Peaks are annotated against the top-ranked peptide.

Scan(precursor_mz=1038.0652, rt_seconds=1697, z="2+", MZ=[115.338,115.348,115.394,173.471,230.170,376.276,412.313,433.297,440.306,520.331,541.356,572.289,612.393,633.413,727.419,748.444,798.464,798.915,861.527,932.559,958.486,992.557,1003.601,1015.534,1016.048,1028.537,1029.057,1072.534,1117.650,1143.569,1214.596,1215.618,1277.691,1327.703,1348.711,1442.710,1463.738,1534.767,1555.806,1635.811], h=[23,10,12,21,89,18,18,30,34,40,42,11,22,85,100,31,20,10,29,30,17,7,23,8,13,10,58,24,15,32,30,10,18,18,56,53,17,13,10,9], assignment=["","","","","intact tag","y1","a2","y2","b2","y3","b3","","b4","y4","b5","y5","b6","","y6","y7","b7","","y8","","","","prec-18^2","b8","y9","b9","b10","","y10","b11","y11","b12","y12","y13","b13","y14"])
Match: [TMT6plex]-PLTADAC[Carbamidomethyl]NAALDLSGK[TMT6plex], 99%
Modified residues: a TMT 6/10/11-plex tag on the N-terminus, carbamidomethylation on C7 and a TMT 6/10/11-plex tag on K16
Formula: C83[13C]8H153N21[15N]2O29S
Precursor error: +1.2 ppm
Backbone bonds with an ion: 14 of 15
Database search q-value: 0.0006
Peptide ends: one end was not made by the enzyme

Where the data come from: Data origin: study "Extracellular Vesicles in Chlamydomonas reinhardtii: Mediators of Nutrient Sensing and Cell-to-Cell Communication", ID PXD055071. This sample is of Chlamydomonas reinhardtii origin. Sample conditions: material: extracellular vesicles from culture medium. The protease used was trypsin. Recorded with HCD fragmentation (instrument: Orbitrap Fusion).